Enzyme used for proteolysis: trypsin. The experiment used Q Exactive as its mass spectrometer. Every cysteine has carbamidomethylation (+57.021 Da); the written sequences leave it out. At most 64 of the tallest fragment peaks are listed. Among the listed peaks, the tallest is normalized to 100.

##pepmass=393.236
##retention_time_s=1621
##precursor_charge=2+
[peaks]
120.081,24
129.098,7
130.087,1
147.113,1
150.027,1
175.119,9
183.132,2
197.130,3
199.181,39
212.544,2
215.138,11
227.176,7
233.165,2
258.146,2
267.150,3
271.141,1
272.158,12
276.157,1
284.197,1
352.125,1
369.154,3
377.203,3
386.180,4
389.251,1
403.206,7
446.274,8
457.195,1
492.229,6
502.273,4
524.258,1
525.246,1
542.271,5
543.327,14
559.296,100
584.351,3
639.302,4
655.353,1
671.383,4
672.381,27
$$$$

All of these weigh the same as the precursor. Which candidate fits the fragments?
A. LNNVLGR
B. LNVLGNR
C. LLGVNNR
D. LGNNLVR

C fits best. Matched b and y ions stand at 2 for A, 2 for B, 7 for C and 2 for D.

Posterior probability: 99%
What each peak is: 175.12: y1, 199.18: a2, 227.18: b2, 271.14: int(GVN), 284.20: b3, 386.18: y3-NH3, 403.21: y3, 502.27: y4, 542.27: y5-NH3, 559.30: y5, 655.35: y6-NH3, 672.38: y6